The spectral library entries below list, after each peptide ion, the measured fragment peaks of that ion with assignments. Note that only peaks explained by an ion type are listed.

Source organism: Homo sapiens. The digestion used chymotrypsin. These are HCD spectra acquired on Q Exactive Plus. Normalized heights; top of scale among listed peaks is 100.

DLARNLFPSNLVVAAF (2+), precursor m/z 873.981
115.087 6 internal AA-CO
120.081 22 immonium F
143.082 8 internal AA
143.118 4 internal VA-CO
166.086 26 y1
171.113 14 internal VA
185.165 4 internal LV-CO
199.144 7 internal VV
201.124 5 a2
213.160 6 internal LV
228.135 4 internal NL
229.118 4 b2
237.123 20 y2
242.150 10 internal VAA
270.182 7 internal VVA
281.124 12 internal PSN-H2O
299.135 19 internal PSN
308.162 4 y3
407.228 5 y4
412.219 22 internal PSNL
511.287 15 internal PSNLV
555.789 19 b10-H2O 2+
564.794 18 b10 2+
610.357 10 internal PSNLVV
612.335 6 b11-H2O 2+
612.827 7 b11-NH3 2+
621.336 100 b11 2+
655.389 4 a6
662.360 5 b12-NH3 2+
670.871 15 b12 2+
671.371 17 b12 2+ isotope
683.386 17 b6
802.458 12 a7
830.452 96 b7
1014.539 5 b9
1128.578 27 b10
1213.668 6 a11
1241.666 21 b11
1312.738 9 a12
1340.734 22 b12
1439.798 8 b13
Confidence: 0.99

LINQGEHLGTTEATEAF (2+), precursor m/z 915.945
102.055 23 immonium E
110.072 12 immonium H
120.081 38 immonium F
155.081 17 internal AT-H2O
166.086 78 y1
173.092 19 internal AT
199.180 100 a2
201.087 14 internal EA
203.102 18 internal TT
213.087 15 internal TE-H2O
227.175 43 b2
228.135 20 internal IN
231.097 44 internal TE
237.123 44 y2
243.107 23 internal NQ
284.123 30 internal TEA-H2O
302.133 50 internal TEA
341.218 17 b3
373.173 15 internal ATEA
469.272 10 b4
638.318 16 b6-NH3
647.324 28 b12 2+
682.838 11 b13 2+
683.343 11 b13 2+ isotope
724.362 53 b14-H2O 2+
775.375 13 b7-NH3
788.879 20 b15-H2O 2+
792.396 28 b7
824.395 11 b16-H2O 2+
905.484 30 b8
906.925 10 precursor-H2O 2+
962.503 22 b9
1063.537 15 b10
1146.580 14 b11-H2O
1164.590 12 b11
1293.645 42 b12
1336.683 10 a13
1364.671 39 b13
1447.701 19 b14-H2O
1465.715 10 b14
1594.756 13 b15
Confidence: 0.99

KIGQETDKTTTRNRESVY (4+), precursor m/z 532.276
101.071 6 immonium Q
102.055 4 immonium E
136.075 7 immonium Y
171.112 5 internal IG
182.081 13 y1
186.087 15 internal GQ
225.159 4 b2-NH3
242.186 3 b2
410.238 4 b4-NH3
452.241 5 y11 3+
490.580 4 y12 3+
527.775 7 precursor-H2O 4+
528.019 100 precursor-NH3 4+
528.270 89 precursor-NH3 4+ isotope
539.281 6 b5-NH3
556.309 5 b5
563.283 10 y9 2+
567.280 5 y14 3+
609.967 5 y15 3+
613.809 41 y10 2+
628.972 89 y16 3+
666.667 56 y17 3+
677.857 27 y11 2+
735.370 28 y12 2+
785.893 30 y13 2+
841.409 9 y14-H2O 2+
850.414 37 y14 2+
905.928 4 y15-NH3 2+
914.436 5 y15 2+
914.952 5 b16-NH3 2+
934.437 8 y16-NH3 2+
942.954 23 y16 2+
Confidence: 0.99

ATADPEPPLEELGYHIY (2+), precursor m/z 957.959
110.072 15 immonium H
136.076 5 immonium Y
145.097 13 a2
155.082 12 b2-H2O
173.092 34 b2
182.081 5 y1
185.092 8 internal DP-CO
199.108 17 internal PE-CO
213.087 6 internal DP
226.119 21 b3-H2O
227.103 46 internal PE
244.129 5 b3
288.119 11 internal TAD
295.166 5 y2
324.157 6 internal PEP
341.145 9 b4-H2O
342.128 8 internal DPE
359.156 33 b4
413.168 6 internal ADPE
432.224 9 y3
437.240 5 internal EPPL
456.206 7 b5
566.283 4 internal PPLEE
567.238 6 b6-H2O
585.252 25 b6
617.315 4 y10 2+
652.307 9 y5
665.838 100 y11 2+
679.363 4 internal PPLEEL
765.391 6 y6
778.885 6 y13 2+
894.432 7 y7
1023.482 5 y8
1233.620 15 y10
1330.669 81 y11
1556.769 22 y13
Confidence: 0.99

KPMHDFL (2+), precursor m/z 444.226
101.108 5 a1
104.053 5 immonium M
110.072 55 immonium H
120.081 100 immonium F
132.102 26 y1
226.155 4 b2
235.106 16 internal DF-CO
239.116 5 b4-NH3 2+
253.093 22 internal HD
263.102 7 internal DF
269.107 6 internal MH
279.169 13 y2
296.631 29 b5-NH3 2+
305.144 29 b5 2+
339.183 9 b3-H2O
366.161 13 internal PMH
378.680 11 b6 2+
384.134 9 internal MHD
400.161 5 internal HDF
435.712 7 precursor-NH3 2+
477.232 5 b4-NH3
481.187 31 internal PMHD
494.254 7 b4
531.258 16 y4
591.268 5 b5-H2O
592.255 13 b5-NH3
609.281 36 b5
628.254 19 internal PMHDF
741.340 4 y6-H2O
756.347 12 b6
759.349 25 y6
Confidence: 0.99